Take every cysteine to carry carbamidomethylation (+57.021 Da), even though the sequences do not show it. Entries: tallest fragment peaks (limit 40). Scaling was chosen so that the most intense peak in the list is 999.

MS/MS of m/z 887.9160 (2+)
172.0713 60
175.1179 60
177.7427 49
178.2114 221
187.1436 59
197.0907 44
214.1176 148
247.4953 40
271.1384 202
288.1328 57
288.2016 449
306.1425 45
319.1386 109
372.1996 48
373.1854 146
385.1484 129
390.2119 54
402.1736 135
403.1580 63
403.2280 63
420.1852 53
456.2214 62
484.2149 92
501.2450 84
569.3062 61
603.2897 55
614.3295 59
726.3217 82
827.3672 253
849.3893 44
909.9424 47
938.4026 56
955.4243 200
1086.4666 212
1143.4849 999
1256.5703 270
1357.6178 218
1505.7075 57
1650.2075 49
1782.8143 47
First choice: VNGFTIGMQTCYDLR
Confidence: 99%
Alternative assignments: n/a
Molecular formula: C76H119N21O24S2
Monoisotopic mass: 1773.8178 Da
Precursor mass error: -0.2 ppm
Share of listed intensity explained: 72%
Backbone bonds with an ion: 12 of 14
From protein: Nitrilase/cyanide hydratase and apolipoprotein N-acyltransferase (MSMEG_3347, A0QXL6)
Organism: Mycolicibacterium smegmatis
Order not fixed by the main ion series: V1-N2, C11-Y12
Fragment matches: y(9) at 1143.4849; y(2) at 288.2016; y(10) at 1256.5703; y(6) at 827.3672; y(11) at 1357.6178; y(8) at 1086.4666; b(3) at 271.1384; y(7) at 955.4243; b(2) at 214.1176; int. NGF at 319.1386; b(5)-H2O at 501.2450; y(5) at 726.3217; y(3) at 403.2280; int. NG at 172.0713; y(1) at 175.1179; b(6)-H2O at 614.3295; int. GFT-H2O at 288.1328; y(7)-NH3 at 938.4026; int. NGFT at 420.1852; int. GFT at 306.1425; b(2)-NH3 at 197.0907

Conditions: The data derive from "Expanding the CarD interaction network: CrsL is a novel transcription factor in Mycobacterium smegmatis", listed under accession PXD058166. The sample was taken from Mycolicibacterium smegmatis. The sample: material: cells; genotype: wild type (untagged); time: stationary phase (24 h); medium: Middlebrook 7H9 with 0.2% glycerol and 0.05% Tween 80; extract: anti-FLAG immunoprecipitation eluate. For digestion, trypsin was used. Instrument used: Orbitrap Fusion Lumos. Fragmentation used: HCD.